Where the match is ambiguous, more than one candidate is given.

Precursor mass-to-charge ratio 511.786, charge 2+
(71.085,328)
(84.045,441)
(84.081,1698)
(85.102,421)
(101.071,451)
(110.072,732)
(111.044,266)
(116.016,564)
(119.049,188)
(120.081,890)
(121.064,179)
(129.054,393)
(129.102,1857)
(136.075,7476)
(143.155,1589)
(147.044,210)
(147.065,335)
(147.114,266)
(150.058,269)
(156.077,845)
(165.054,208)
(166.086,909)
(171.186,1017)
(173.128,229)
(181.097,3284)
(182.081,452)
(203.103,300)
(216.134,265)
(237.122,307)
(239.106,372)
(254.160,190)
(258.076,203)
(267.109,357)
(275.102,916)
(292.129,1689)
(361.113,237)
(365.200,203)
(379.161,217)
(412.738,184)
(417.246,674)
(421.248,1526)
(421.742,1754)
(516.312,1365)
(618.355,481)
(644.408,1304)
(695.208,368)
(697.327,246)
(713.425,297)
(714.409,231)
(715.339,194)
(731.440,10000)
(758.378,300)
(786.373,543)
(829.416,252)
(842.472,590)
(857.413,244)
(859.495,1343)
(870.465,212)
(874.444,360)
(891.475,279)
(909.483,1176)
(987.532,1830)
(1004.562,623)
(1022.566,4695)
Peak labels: 731.44 [y6], 136.08 [immonium Y], 1022.57 [precursor], 421.74 [y7-NH3(2+)], 84.08 [immonium K-NH3], 292.13 [b2], 421.25 [y7-H2O(2+)], 516.31 [y4], 859.50 [y7], 644.41 [y5], 275.10 [b2-NH3], 417.25 [y3], 842.47 [y7-NH3], 101.07 [immonium Q], 84.05 [immonium E-H2O], 874.44 [b7-NH3], 713.43 [y6-H2O], 891.48 [b7], 216.13 [internal SK], 714.41 [y6-NH3], 379.16 [b3]
Possible identities: {"YQSKVREL": "99%"}
Elemental formula: C45H75N13O14 | Monoisotopic mass: 1021.5556 Da | Intensity explained: 61% | Bonds covered: 6 of 7 | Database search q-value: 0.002 | From protein: DNA replication licensing factor MCM3 (MCM3, P25205) | Position in protein: 32-39 | Organism: Homo sapiens

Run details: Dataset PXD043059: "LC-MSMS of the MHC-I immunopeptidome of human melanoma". Origin (species): Homo sapiens. The sample: extract: MHC class I immunoprecipitated peptides. The peptides were measured without protease digestion. Instrument: orbitrap.